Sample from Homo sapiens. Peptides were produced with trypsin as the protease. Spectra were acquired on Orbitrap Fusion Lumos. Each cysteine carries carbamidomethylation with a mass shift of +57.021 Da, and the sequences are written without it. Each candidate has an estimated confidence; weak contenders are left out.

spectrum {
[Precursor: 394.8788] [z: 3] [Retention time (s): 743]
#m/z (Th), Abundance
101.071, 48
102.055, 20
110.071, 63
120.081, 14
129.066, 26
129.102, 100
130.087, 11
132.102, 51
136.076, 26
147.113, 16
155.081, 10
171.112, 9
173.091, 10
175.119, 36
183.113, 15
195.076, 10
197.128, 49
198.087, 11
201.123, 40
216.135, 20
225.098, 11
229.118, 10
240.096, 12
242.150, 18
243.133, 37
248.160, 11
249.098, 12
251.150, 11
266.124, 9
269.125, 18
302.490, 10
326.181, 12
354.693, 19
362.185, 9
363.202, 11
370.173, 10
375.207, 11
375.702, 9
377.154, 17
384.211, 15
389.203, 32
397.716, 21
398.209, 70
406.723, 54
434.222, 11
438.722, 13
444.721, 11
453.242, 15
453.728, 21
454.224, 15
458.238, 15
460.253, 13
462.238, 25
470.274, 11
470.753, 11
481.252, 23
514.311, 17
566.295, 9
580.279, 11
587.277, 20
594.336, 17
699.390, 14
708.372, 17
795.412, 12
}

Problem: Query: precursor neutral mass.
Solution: Computed: 1181.615 Da. Method: (m/z − 1.00728) × 3.

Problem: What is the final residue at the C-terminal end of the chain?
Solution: Leucine or isoleucine [L/I].

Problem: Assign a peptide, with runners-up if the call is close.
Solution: SKQHLGGSQQL - near certain, 99%

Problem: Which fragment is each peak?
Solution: 132.10: y1 | 216.14: b2 | 481.25: b4 | 594.34: b5 | 326.18: b6++ | 708.37: b7 | 354.69: b7++ | 795.41: b8 | 398.21: b8++ | 462.24: b9++ | 242.15: y2-H2O | 243.13: y2-NH3 | 453.73: b9-NH3++ | 389.20: prec-NH3+++ | 101.07: immonium Q | 110.07: immonium H